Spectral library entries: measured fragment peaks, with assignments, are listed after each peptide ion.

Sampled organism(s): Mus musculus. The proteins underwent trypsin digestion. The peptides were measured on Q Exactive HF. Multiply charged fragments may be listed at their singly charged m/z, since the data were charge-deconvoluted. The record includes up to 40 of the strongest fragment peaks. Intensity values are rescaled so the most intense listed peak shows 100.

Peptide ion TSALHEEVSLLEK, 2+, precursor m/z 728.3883
101.072 <10>
102.056 <5> E immonium
104.053 <5>
110.072 <21> H immonium
120.081 <24>
129.103 <100> y1-H2O
130.087 <20> y1-NH3
133.061 <9>
147.113 <38> y1
171.077 <9> b2-H2O
177.087 <11>
189.087 <7> b2
240.135 <5>
242.114 <28> b3-H2O
242.150 <7>
242.187 <23>
244.093 <10>
256.166 <13>
258.145 <22> y2-H2O
260.124 <24> b3
262.140 <7>
276.156 <13> y2
305.058 <8>
341.255 <26>
369.250 <7>
389.240 <10> y3
454.339 <6>
510.268 <7> b5
619.309 <13>
639.310 <7> b6
701.394 <16>
716.362 <56>
817.467 <7> y7
944.531 <17>
946.510 <13> y8
954.452 <6> b9
1002.497 <9>
1049.527 <9> b10-H2O
1083.569 <20> y9
1456.766 <28>
Probability: 99%

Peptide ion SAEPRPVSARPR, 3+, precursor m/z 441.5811
102.056 <5> E immonium
104.054 <2>
110.072 <8>
115.087 <2>
116.071 <6>
120.081 <6>
129.103 <21>
130.087 <5>
131.082 <14> a2
136.076 <2>
141.103 <2>
147.113 <5>
159.077 <11> b2
175.120 <5> y1
226.119 <2>
227.103 <2>
244.166 <3>
272.173 <2> y2
504.279 <2>
782.466 <7> y7
879.519 <3>
993.598 <2>
1018.594 <27> y9-NH3
1035.620 <41> y9
1129.627 <3>
1147.639 <6> y10-NH3
1164.663 <3> y10
1166.634 <2>
1218.674 <2> y11-NH3
1235.699 <5> y11
1292.723 <3>
1304.721 <4>
1320.659 <2>
1322.733 <100> p
1361.734 <3>
1389.729 <4>
1490.778 <5>
1518.773 <4>
1618.836 <3>
1646.832 <2>
Probability: 99%

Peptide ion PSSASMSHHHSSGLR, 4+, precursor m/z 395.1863
102.056 <9>
104.054 <15> M immonium
110.072 <100> H immonium
115.087 <10>
129.066 <13>
129.103 <72>
130.087 <14>
131.082 <24> int(SA-CO)
141.103 <8>
147.077 <22> int(SS-CO)
147.113 <19>
157.061 <12> int(SS-H2O)
157.098 <17> a2
159.077 <12> int(SA)
175.072 <16> int(SS)
175.120 <30> y1
185.093 <9> b2
225.099 <11> int(SH)
226.156 <7>
228.098 <10>
244.166 <10>
275.126 <16> int(HH)
344.147 <6>
345.225 <12> y3
409.232 <7>
412.863 <6>
432.258 <27> y4
519.290 <37> y5
547.300 <8>
638.339 <11> y6-H2O
656.349 <57> y6
775.398 <7> y7-H2O
793.408 <52> y7
930.468 <13> y8
999.490 <7> y9-H2O
1017.501 <21> y9
1148.542 <13> y10
1217.563 <14> y11-H2O
1235.572 <34> y11
1306.609 <13> y12
Probability: 99%

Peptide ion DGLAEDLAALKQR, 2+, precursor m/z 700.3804
102.056 <13> E immonium
120.081 <29>
129.103 <25>
136.076 <25>
147.113 <10>
175.120 <39> y1
183.150 <14>
187.109 <11>
201.088 <11> int(AE)
201.124 <13>
212.104 <17>
219.150 <15>
247.145 <14>
258.145 <23> a3
266.082 <13>
286.141 <63> b3
302.154 <10>
316.115 <11> int(AED)
341.220 <13>
357.178 <20> b4
394.177 <19>
431.274 <16> y3
544.358 <11> y4
557.817 <25> y10 2+
561.276 <26>
615.396 <32> y5
632.314 <95>
686.433 <53> y6
726.330 <28>
743.444 <21>
745.398 <29>
799.516 <23> y7
812.921 <10>
895.413 <14>
914.546 <46> y8
989.488 <9>
1026.450 <12>
1043.589 <52> y9
1114.626 <44> y10
1399.760 <100> p
Probability: 99%